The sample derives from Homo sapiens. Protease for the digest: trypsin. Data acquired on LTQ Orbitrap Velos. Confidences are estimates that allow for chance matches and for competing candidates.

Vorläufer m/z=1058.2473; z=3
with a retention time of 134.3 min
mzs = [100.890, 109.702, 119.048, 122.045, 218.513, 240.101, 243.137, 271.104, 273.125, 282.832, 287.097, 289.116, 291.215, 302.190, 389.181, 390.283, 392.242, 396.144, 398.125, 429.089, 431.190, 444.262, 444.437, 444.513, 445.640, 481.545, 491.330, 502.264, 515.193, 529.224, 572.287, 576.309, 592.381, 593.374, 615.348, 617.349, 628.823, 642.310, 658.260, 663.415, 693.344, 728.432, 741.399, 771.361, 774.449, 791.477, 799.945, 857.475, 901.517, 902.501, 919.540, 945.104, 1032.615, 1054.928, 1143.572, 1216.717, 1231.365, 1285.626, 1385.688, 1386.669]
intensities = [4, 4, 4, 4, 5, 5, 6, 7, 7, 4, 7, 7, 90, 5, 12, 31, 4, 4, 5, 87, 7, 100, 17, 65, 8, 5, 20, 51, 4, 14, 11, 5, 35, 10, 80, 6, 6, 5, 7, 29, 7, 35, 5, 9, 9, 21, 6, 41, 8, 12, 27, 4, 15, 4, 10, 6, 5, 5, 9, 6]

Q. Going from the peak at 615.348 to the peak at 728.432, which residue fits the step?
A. The match is leucine or isoleucine (L/I): gap 113.084, residue mass 113.084.

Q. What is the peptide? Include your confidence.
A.
#1 (+144.10)-DELILEGNDIELVSNSAALIQQATTVK(+144.10) - 0.99

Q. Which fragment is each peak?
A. 291.215 = y1 | 390.283 = y2 | 491.330 = y3 | 592.381 = y4 | 663.415 = y5 | 791.477 = y6 | 919.540 = y7 | 1032.615 = y8 | 389.181 = b2 | 502.264 = b3 | 615.348 = b4 | 728.432 = b5 | 857.475 = b6 | 1143.572 = b9 | 1385.688 = b11 | 774.449 = y6-NH3 | 901.517 = y7-H2O | 902.501 = y7-NH3 | 271.104 = int. SNS-H2O | 287.097 = int. GND | 289.116 = int. SNS